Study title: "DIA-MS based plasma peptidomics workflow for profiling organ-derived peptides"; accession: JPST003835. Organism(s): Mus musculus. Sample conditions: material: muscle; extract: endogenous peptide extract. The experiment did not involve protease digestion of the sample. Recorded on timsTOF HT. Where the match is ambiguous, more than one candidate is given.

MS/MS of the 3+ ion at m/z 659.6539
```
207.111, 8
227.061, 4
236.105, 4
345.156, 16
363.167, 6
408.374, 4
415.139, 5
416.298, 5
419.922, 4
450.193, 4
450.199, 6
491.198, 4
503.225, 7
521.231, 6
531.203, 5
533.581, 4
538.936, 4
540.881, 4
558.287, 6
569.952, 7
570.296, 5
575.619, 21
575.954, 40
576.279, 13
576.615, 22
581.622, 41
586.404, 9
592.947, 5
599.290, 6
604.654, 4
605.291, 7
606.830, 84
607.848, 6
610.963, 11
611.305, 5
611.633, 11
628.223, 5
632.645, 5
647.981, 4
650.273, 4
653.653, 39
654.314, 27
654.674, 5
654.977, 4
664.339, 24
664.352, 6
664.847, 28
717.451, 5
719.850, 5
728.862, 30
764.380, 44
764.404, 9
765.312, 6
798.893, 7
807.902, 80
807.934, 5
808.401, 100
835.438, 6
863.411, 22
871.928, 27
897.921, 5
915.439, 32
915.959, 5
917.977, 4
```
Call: FSQSAEDPSSSHMGIKIR - 99%
Theoretical neutral mass: 1975.9422 Da
Share of listed intensity explained: 68%
Cleavages seen: 10 of 17
From protein: Seminal vesicle secretory protein 5 (Svs5, P30933)
Protein positions: 26-43
Interpreted peaks:
```
207.111, 8 [a2]
227.061, 4 [unknown]
236.105, 4 [unknown]
345.156, 16 [b3-H2O]
363.167, 6 [b3]
408.374, 4 [unknown]
415.139, 5 [unknown]
416.298, 5 [y3]
419.922, 4 [unknown]
450.193, 4 [unknown]
450.199, 6 [b4]
491.198, 4 [unknown]
503.225, 7 [b5-H2O]
521.231, 6 [b5]
531.203, 5 [unknown]
533.581, 4 [unknown]
538.936, 4 [y15+++]
540.881, 4 [unknown]
558.287, 6 [unknown]
569.952, 7 [unknown]
570.296, 5 [unknown]
575.619, 21 [unknown]
575.954, 40 [unknown]
576.279, 13 [unknown]
576.615, 22 [unknown]
581.622, 41 [y16+++]
586.404, 9 [y5]
592.947, 5 [unknown]
599.290, 6 [unknown]
604.654, 4 [unknown]
605.291, 7 [unknown]
606.830, 84 [y11++]
607.848, 6 [unknown]
610.963, 11 [unknown]
611.305, 5 [unknown]
611.633, 11 [unknown]
628.223, 5 [unknown]
632.645, 5 [unknown]
647.981, 4 [unknown]
650.273, 4 [b6]
653.653, 39 [p-H2O+++]
654.314, 27 [unknown]
654.674, 5 [unknown]
654.977, 4 [unknown]
664.339, 24 [y12++]
664.352, 6 [unknown]
664.847, 28 [y12++ M+1]
717.451, 5 [y6]
719.850, 5 [y13-H2O++]
728.862, 30 [y13++]
764.380, 44 [y14++]
764.404, 9 [unknown]
765.312, 6 [b7]
798.893, 7 [y15-H2O++]
807.902, 80 [y15++]
807.934, 5 [unknown]
808.401, 100 [y15++ M+1]
835.438, 6 [unknown]
863.411, 22 [y16-NH3++]
871.928, 27 [y16++]
897.921, 5 [unknown]
915.439, 32 [y17++]
915.959, 5 [unknown]
917.977, 4 [unknown]
```